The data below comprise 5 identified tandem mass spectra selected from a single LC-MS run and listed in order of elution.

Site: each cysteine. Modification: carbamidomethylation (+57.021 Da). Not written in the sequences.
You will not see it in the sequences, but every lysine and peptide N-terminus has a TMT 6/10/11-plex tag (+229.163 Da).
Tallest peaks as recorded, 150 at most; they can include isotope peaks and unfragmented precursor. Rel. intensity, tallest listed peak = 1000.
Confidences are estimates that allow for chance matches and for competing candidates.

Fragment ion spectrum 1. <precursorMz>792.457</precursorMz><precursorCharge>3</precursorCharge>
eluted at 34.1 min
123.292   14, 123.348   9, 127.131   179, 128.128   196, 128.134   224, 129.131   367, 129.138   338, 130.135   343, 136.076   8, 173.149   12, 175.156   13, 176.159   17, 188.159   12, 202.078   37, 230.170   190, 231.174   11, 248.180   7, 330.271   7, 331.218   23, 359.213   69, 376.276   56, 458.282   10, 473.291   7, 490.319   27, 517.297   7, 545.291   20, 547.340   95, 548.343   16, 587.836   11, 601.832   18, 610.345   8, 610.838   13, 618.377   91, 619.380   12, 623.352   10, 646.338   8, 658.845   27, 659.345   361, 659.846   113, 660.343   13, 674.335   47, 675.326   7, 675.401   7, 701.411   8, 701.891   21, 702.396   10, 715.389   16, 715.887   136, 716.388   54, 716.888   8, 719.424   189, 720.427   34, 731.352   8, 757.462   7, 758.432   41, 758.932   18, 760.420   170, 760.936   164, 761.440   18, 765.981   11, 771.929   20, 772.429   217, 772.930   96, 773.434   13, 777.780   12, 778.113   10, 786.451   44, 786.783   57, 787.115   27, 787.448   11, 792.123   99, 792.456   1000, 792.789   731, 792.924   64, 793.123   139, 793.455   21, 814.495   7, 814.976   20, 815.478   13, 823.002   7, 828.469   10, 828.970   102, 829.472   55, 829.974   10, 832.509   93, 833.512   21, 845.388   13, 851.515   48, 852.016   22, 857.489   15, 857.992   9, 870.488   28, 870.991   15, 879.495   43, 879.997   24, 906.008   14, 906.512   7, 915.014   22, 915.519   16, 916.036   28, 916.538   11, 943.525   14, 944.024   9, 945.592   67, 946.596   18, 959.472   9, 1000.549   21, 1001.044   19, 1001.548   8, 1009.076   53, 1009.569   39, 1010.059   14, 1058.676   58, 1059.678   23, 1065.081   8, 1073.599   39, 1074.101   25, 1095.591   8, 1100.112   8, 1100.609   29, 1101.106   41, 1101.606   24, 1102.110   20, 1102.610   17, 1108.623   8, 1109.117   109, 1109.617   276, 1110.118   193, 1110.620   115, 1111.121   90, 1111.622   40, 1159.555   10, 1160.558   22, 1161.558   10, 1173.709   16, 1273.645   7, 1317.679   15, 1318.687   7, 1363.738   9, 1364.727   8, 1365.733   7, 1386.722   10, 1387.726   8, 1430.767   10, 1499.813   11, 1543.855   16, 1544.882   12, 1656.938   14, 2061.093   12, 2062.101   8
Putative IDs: {"EWEGNKDILITAGNK": "high, 99%"}
Peak assignments: reporter at 127.131; reporter at 128.128; reporter at 128.134; reporter at 129.131; reporter at 129.138; reporter at 130.135; intact tag at 230.170; intact tag 13C at 231.174; a1 at 331.218; b1 at 359.213; y1 at 376.276; y2-NH3 at 473.291; y2 at 490.319; a2 at 517.297; b2 at 545.291; y3 at 547.340; y3 13C at 548.343; b6^2 at 601.832; y4 at 618.377; y4 13C at 619.380; a3 at 646.338; b7^2 at 659.345; b7^2 13C at 659.846; b7^2 13C2 at 660.343; b3 at 674.335; y5-H2O at 701.411; b8^2 at 715.887; b8^2 13C at 716.388; b8^2 13C2 at 716.888; y5 at 719.424; y5 13C at 720.427; b4 at 731.352; y10^2 at 765.981; b9^2 at 772.429; b9^2 13C at 772.930; b9^2 13C2 at 773.434; prec-H2O^3 at 786.451; prec-H2O^3 13C at 786.783; prec-H2O^3 13C2 at 787.115; prec-H2O^3 13C3 at 787.448; prec^3 at 792.456; prec^3 13C at 792.789; prec^3 13C2 at 793.123; prec^3 13C3 at 793.455; y6-H2O at 814.495; y11^2 at 823.002; b10^2 at 828.970; b10^2 13C at 829.472; b10^2 13C2 at 829.974; y6 at 832.509; y6 13C at 833.512; y12^2 at 851.515; y12^2 13C at 852.016; b11-H2O^2 at 870.488; b11-H2O^2 13C at 870.991; b11^2 at 879.495; b11^2 13C at 879.997; b12-H2O^2 at 906.008; b12-H2O^2 13C at 906.512; b12^2 at 915.014; b12^2 13C at 915.519; y13^2 at 916.036; y13^2 13C at 916.538; b13^2 at 943.525; b13^2 13C at 944.024; y7 at 945.592; y7 13C at 946.596; b14^2 at 1000.549; b14^2 13C at 1001.044; b14^2 13C2 at 1001.548; y14^2 at 1009.076; y14^2 13C at 1009.569; y8 at 1058.676; y8 13C at 1059.678; y9 at 1173.709; b7 at 1317.679; b7 13C at 1318.687; b8 at 1430.767; b9 at 1543.855; b10 at 1656.938

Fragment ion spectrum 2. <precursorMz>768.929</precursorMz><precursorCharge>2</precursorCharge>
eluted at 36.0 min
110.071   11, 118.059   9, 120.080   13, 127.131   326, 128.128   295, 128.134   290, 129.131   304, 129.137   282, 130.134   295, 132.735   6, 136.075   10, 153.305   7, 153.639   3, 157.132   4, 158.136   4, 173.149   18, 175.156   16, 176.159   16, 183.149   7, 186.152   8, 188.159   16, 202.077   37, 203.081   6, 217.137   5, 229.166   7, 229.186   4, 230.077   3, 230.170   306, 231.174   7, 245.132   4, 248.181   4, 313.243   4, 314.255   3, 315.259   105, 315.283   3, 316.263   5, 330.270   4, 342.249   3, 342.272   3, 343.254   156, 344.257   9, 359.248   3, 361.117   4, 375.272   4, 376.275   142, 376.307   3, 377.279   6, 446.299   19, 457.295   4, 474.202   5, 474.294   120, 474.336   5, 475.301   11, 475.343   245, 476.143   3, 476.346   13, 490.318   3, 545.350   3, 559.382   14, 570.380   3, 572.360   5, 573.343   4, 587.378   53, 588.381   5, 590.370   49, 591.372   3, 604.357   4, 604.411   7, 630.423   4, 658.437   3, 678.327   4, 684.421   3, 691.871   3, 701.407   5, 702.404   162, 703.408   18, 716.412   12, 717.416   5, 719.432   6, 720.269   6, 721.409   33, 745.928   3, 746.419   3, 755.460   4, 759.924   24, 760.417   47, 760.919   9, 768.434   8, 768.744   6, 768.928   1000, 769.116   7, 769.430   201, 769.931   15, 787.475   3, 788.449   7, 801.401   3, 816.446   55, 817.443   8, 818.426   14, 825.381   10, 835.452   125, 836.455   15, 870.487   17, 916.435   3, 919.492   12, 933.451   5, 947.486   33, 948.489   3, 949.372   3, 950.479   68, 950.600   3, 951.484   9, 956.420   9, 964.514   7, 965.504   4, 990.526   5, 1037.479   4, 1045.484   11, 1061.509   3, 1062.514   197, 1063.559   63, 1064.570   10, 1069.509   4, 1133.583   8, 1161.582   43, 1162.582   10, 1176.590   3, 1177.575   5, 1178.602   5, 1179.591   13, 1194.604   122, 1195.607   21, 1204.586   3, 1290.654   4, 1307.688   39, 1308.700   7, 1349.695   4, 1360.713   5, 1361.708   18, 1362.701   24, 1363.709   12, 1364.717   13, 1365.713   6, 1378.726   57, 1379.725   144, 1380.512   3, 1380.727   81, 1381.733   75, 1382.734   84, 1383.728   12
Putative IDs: {"IMLDNMDVK": "high, 99%"}
Peak assignments: reporter at 127.131; reporter at 128.128; reporter at 128.134; reporter at 129.131; reporter at 129.137; reporter at 130.134; int(ML-CO) at 217.137; int(DN) at 230.077; intact tag at 230.170; intact tag 13C at 231.174; int(ML) at 245.132; a1 at 315.259; a1 13C at 316.263; b1 at 343.254; b1 13C at 344.257; y1-NH3 at 359.248; int(DNM) at 361.117; y1 at 376.275; y1 13C at 377.279; a2 at 446.299; int(MLDN) at 474.202; b2 at 474.294; b2 13C at 475.301; y2 at 475.343; int(DNMD) at 476.143; y2 13C at 476.346; a3 at 559.382; y3-H2O at 572.360; y3-NH3 at 573.343; b3 at 587.378; b3 13C at 588.381; y3 at 590.370; y3 13C at 591.372; b4 at 702.404; b4 13C at 703.408; y4 at 721.409; prec-H2O^2 at 759.924; prec-NH3^2 at 760.417; prec-NH3^2 13C at 760.919; prec^2 at 768.928; prec^2 13C at 769.430; prec^2 13C2 at 769.931; a5 at 788.449; b5 at 816.446; b5 13C at 817.443; y5-NH3 at 818.426; y5 at 835.452; y5 13C at 836.455; a6 at 919.492; y6-NH3 at 933.451; b6 at 947.486; b6 13C at 948.489; y6 at 950.479; y6 13C at 951.484; b7-NH3 at 1045.484; b7 at 1062.514; y7 at 1063.559; y7 13C at 1064.570; a8 at 1133.583; b8 at 1161.582; b8 13C at 1162.582; y8-H2O at 1176.590; y8-NH3 at 1177.575; y8 at 1194.604; y8 13C at 1195.607
Likely also present: TLTIENSQFNPIPQDK (3+), giving b3 at 545.350; b4 at 658.437; y4 at 716.412; b5 at 787.475

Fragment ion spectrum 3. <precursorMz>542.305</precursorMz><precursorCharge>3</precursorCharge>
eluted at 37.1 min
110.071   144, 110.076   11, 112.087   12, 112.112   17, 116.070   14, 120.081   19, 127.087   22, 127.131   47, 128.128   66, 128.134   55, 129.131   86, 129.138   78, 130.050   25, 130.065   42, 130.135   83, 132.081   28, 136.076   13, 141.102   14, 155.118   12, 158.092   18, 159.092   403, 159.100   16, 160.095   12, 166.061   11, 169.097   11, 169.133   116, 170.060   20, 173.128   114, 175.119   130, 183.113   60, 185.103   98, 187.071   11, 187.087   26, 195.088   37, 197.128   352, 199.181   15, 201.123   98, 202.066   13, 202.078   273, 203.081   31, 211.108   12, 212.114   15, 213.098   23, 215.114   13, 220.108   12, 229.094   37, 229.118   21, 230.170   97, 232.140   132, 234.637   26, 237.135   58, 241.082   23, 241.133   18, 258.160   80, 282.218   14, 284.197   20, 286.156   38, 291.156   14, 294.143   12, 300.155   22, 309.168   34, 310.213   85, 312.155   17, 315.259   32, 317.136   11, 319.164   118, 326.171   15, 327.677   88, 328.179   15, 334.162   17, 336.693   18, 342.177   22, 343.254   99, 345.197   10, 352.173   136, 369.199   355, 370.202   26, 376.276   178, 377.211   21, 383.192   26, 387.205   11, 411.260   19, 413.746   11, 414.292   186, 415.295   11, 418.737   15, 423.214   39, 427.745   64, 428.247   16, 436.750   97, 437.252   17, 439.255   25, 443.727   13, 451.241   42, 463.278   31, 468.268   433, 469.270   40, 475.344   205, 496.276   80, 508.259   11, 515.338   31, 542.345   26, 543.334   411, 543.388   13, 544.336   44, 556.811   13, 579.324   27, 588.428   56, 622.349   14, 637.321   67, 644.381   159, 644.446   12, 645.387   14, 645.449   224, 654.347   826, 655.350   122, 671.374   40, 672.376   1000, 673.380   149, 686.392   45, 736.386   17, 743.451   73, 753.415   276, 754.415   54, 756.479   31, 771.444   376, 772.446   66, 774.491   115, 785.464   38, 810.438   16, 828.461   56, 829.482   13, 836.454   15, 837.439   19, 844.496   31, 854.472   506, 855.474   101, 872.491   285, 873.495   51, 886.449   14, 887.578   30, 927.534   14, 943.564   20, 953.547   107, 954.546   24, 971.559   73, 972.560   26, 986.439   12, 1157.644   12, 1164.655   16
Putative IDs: {"LAEEVTVWVHGR": "high, 99%"}
Peak assignments: immonium H at 110.071; immonium R-NH3 at 112.087; reporter at 127.131; reporter at 128.128; reporter at 128.134; reporter at 129.131; reporter at 129.138; reporter at 130.135; y1-NH3 at 158.092; immonium W at 159.092; immonium W 13C at 160.095; int(VT-CO) at 173.128; y1 at 175.119; int(VT-H2O) at 183.113; y3^2 at 185.103; int(HG) at 195.088; int(VT) at 201.123; int(EV-H2O) at 211.108; y2-NH3 at 215.114; int(EV) at 229.118; intact tag at 230.170; y2 at 232.140; y4^2 at 234.637; int(VH) at 237.135; int(VW-CO) at 258.160; int(VW) at 286.156; a1 at 315.259; y5-NH3^2 at 319.164; y5^2 at 327.677; y5^2 13C at 328.179; b1 at 343.254; y3-NH3 at 352.173; y3 at 369.199; y3 13C at 370.202; y6^2 at 377.211; int(TVW) at 387.205; b2 at 414.292; b2 13C at 415.295; int(WVH) at 423.214; y4-NH3 at 451.241; y4 at 468.268; y4 13C at 469.270; a3 at 515.338; y5-NH3 at 637.321; a4 at 644.381; a4 13C at 645.387; y5 at 654.347; y5 13C at 655.350; b4 at 672.376; b4 13C at 673.380; y6-NH3 at 736.386; a5 at 743.451; y6 at 753.415; y6 13C at 754.415; b5 at 771.444; b5 13C at 772.446; y7-H2O at 836.454; y7-NH3 at 837.439; a6 at 844.496; b6 at 872.491; b6 13C at 873.495; a7 at 943.564; b7 at 971.559; b7 13C at 972.560; b8 at 1157.644

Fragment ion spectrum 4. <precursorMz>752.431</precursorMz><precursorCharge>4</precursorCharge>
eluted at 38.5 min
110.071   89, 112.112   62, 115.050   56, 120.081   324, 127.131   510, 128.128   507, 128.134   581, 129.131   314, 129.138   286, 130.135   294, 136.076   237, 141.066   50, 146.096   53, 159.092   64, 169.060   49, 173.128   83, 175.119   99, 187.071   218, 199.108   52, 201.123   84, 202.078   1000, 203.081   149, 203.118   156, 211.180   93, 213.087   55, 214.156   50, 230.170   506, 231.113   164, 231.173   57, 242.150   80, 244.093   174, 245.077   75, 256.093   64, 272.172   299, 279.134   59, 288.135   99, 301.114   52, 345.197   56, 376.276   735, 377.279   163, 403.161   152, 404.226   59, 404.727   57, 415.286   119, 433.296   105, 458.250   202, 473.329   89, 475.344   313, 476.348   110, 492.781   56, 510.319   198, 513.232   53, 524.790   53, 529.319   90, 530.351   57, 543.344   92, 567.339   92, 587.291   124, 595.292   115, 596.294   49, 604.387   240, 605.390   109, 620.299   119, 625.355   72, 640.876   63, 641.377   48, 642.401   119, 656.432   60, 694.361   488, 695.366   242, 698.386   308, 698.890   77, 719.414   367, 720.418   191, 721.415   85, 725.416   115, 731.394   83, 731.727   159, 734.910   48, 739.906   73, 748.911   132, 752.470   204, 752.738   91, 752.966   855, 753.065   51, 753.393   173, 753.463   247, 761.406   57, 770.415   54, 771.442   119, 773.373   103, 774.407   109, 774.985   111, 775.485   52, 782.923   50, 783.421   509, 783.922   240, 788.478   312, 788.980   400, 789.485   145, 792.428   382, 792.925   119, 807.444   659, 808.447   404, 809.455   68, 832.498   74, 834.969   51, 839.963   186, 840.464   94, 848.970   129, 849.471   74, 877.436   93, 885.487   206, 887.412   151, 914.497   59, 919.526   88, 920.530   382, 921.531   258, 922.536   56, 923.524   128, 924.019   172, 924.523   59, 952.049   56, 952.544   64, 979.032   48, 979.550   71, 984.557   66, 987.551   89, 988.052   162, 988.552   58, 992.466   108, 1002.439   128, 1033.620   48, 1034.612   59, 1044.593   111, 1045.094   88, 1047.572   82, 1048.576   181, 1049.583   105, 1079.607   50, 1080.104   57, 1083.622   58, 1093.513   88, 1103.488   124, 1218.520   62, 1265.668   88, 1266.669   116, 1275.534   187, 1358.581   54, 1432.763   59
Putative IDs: {"DYSVLLLQGKPTEGQSLDEVK": "high, 99%"}
Peak assignments: reporter at 127.131; reporter at 128.128; reporter at 128.134; reporter at 129.131; reporter at 129.138; reporter at 130.135; immonium Y at 136.076; intact tag at 230.170; intact tag 13C at 231.173; b1 at 345.197; y1 at 376.276; y1 13C at 377.279; y2 at 475.344; y2 13C at 476.348; int(PTEGQ) at 513.232; int(QGK) at 543.344; b3 at 595.292; b3 13C at 596.294; y3 at 604.387; y3 13C at 605.390; int(LQGK) at 656.432; b4 at 694.361; b4 13C at 695.366; y4 at 719.414; y4 13C at 720.418; y4 13C2 at 721.415; b10^2 at 788.478; b10^2 13C at 788.980; b10^2 13C2 at 789.485; b5 at 807.444; b5 13C at 808.447; b5 13C2 at 809.455; y5 at 832.498; y6 at 919.526; b6 at 920.530; b6 13C at 921.531; b6 13C2 at 922.536; y13^2 at 923.524; y13^2 13C at 924.019; y13^2 13C2 at 924.523; b13^2 at 952.049; b13^2 13C at 952.544; y14-NH3^2 at 979.032; y14^2 at 987.551; y14^2 13C at 988.052; y14^2 13C2 at 988.552; b7 at 1033.620; b15^2 at 1044.593; b15^2 13C at 1045.094

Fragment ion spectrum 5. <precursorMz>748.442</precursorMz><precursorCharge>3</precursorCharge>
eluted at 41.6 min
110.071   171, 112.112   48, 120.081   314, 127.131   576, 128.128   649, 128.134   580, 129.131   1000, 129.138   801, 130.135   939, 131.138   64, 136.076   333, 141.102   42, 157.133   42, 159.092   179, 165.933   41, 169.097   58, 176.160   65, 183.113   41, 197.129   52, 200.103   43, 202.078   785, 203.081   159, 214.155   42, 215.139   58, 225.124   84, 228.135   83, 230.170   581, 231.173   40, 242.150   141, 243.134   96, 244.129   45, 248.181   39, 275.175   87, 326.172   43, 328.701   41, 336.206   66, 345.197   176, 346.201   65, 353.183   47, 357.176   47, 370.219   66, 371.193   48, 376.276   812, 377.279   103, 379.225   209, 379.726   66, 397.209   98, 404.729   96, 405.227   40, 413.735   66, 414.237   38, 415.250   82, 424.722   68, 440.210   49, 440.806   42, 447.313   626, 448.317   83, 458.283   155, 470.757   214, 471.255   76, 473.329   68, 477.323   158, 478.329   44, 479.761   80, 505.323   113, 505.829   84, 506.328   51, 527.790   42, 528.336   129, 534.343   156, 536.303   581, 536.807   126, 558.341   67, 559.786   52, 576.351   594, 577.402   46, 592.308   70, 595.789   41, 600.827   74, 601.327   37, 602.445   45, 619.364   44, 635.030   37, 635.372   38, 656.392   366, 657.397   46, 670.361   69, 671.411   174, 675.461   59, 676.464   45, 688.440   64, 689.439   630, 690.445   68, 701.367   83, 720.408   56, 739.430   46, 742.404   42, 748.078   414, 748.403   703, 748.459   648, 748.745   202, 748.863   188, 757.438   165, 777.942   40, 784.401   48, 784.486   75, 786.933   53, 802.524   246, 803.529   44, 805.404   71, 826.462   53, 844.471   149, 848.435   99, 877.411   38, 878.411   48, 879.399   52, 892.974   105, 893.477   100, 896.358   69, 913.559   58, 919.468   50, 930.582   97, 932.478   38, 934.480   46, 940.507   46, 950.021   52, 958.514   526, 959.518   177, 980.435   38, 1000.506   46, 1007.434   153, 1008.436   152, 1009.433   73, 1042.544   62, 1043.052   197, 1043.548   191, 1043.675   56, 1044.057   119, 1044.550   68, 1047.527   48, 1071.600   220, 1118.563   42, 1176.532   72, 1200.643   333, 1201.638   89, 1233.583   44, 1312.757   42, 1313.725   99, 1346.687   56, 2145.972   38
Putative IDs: {"ANLQTSNIELQLLEAK": "fairly high, 90%"}
Peak assignments: reporter at 127.131; reporter at 128.128; reporter at 128.134; reporter at 129.131; reporter at 129.138; reporter at 130.135; reporter at 131.138; intact tag at 230.170; intact tag 13C at 231.173; int(ELQ-H2O) at 353.183; int(NIE) at 357.176; int(ELQ) at 371.193; y1 at 376.276; y1 13C at 377.279; b2 at 415.250; y2 at 447.313; y2 13C at 448.317; b3 at 528.336; y3-H2O at 558.341; y3 at 576.351; b4 at 656.392; b4 13C at 657.397; y4 at 689.439; y4 13C at 690.445; b5-H2O at 739.430; b5 at 757.438; y5 at 802.524; y5 13C at 803.529; b6-H2O at 826.462; b6 at 844.471; y6-NH3 at 913.559; y6 at 930.582; b7-H2O at 940.507; b7 at 958.514; b7 13C at 959.518; y7 at 1043.675; b8 at 1071.600; b9 at 1200.643; b9 13C at 1201.638; b10 at 1313.725
Likely also present: IDDQFAQAVEIIHSAK (3+), giving b2 at 458.283; y3 at 534.343; b4 at 701.367; y5 at 784.486; b5 at 848.435; b6 at 919.468; b7 at 1047.527; b8 at 1118.563; b10 at 1346.687

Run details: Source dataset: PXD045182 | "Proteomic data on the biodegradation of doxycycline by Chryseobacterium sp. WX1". The sample was taken from Chryseobacterium sp. P567. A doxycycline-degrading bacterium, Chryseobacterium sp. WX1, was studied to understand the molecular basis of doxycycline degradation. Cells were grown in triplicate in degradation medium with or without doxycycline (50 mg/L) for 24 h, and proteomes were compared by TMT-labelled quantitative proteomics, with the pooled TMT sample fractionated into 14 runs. Sample details: strain: WX1; material: cells; time: 24 h; medium: doxycycline degradation medium. Proteolysis: trypsin. Run on Orbitrap Exploris 480, fragmented with HCD.